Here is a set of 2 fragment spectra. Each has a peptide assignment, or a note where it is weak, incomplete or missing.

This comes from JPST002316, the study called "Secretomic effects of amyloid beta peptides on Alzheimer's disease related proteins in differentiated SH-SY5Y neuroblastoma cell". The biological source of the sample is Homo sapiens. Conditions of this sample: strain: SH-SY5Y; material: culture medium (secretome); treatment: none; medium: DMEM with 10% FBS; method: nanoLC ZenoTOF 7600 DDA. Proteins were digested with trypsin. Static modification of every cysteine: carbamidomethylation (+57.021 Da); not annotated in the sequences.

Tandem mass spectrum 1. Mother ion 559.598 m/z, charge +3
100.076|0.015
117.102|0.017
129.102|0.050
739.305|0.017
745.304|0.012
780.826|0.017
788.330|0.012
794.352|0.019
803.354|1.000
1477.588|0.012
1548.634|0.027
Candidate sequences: unknown

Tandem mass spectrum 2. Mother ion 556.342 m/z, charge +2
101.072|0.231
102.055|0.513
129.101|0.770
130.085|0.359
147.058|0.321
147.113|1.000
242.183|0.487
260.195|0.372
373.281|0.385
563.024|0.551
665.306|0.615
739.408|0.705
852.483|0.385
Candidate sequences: {"IKGIDPDLLK": "85%"}
Mods: none; Chemical formula: C51H90N12O15; Calculated mass: 1110.6649 Da; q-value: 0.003; Stretches of unproven order: I1-K2, G3-D7
Labelled peaks: 129.101: y1-H2O+ | 130.085: y1-NH3+ | 147.113: y1+ | 242.183: b2+ | 260.195: y2+ | 373.281: y3+ | 739.408: b7+ | 852.483: b8+